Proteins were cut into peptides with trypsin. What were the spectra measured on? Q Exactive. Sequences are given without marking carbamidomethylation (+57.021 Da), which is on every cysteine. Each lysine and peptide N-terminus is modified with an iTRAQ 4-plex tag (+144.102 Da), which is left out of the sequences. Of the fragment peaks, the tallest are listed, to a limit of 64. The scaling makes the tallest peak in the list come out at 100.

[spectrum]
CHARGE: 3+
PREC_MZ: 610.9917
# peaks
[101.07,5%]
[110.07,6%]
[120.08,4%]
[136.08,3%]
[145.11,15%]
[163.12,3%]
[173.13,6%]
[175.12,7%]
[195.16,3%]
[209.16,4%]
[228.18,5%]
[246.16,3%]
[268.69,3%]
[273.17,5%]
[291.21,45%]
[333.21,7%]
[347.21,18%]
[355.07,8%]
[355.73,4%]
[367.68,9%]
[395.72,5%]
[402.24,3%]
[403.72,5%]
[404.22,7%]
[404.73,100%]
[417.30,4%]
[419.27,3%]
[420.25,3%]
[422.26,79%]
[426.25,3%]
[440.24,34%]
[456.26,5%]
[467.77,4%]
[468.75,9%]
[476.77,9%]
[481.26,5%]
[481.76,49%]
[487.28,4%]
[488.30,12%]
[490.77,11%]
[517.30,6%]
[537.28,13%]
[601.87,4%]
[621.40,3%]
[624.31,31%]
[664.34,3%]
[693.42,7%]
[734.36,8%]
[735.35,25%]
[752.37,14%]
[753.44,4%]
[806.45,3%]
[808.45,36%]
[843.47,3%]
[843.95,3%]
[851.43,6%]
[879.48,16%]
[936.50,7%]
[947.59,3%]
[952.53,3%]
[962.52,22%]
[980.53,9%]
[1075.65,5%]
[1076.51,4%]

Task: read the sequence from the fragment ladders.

At charge 3+, a precursor m/z of 610.9917 gives a neutral mass of 1829.953 Da.

y ions read from the C-terminal end; the starting point is water plus a proton (19.018):
y1 291.21: +272.19 = K(+144.10)
y2 422.26: +131.05 = M
y3 537.28: +115.02 = D
y4 624.31: +87.03 = S
y5 752.37: +128.06 = Q
y6 851.43: +99.06 = V
Final y -> MH+: 979.53 = a gap, not read here

b series, reading in from the N-terminus, initial value a proton (1.007):
b1 417.30: +416.29 = K(+144.10) with the terminal +144.10
b3 693.42: +276.12 = a mass that would fit E + F
b4 808.45: +115.03 = D
b5 879.48: +71.03 = A
b6 980.53: +101.05 = T

That gives K[276.12 Da]DATVQSDMK; these steps do not settle the rest.

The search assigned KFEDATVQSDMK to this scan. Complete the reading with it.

FE accounts for the 276.12 gap (calc. 276.111).
Calculated mass 1829.956 Da; observed 1829.953 Da.

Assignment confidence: 0.99
Fragment annotation: 291.21 is y1; 422.26 is y2; 537.28 is y3; 624.31 is y4; 752.37 is y5; 851.43 is y6; 417.30 is b1; 209.16 is b1++; 693.42 is b3; 347.21 is b3++; 808.45 is b4; 404.73 is b4++; 879.48 is b5; 440.24 is b5++; 980.53 is b6; 490.77 is b6++; 734.36 is y5-H2O; 735.35 is y5-NH3; 367.68 is y5-H2O++; 395.72 is b4-H2O++; 962.52 is b6-H2O; 481.76 is b6-H2O++; 952.53 is a6; 101.07 is Imm-Q; 120.08 is Imm-F; 145.11 is intact tag